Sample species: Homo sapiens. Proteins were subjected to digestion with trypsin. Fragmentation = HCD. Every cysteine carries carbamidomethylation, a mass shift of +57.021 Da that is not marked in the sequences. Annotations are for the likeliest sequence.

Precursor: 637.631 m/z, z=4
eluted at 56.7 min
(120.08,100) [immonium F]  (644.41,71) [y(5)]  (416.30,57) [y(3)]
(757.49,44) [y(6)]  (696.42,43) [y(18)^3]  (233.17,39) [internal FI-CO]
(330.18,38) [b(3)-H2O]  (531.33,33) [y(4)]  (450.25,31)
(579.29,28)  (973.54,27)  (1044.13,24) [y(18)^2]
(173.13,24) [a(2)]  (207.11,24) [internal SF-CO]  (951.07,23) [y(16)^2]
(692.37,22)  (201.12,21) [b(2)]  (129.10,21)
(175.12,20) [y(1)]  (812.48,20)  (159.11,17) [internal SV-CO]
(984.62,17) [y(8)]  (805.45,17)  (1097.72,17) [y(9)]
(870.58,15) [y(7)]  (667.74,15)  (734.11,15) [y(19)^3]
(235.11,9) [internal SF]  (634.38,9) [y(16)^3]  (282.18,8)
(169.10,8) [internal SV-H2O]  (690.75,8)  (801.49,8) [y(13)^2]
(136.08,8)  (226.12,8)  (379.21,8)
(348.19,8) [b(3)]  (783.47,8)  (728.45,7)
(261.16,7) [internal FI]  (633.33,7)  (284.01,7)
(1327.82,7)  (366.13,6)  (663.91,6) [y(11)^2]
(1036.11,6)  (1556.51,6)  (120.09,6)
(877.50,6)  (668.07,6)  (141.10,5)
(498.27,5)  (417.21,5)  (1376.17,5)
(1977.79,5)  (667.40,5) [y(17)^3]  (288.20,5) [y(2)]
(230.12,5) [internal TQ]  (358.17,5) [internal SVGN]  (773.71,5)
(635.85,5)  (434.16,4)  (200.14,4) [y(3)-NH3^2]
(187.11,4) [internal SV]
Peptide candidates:
  LSFISVGNKFKTQLNLLLDKLR (firm, 99%)
Mods: none | Explained intensity: 69% | Bond coverage: 16 of 21 | Observed mass: 2546.495 Da | Order not fixed by the main ion series: L1-S2, G7-K9, F10-K11, T12-Q13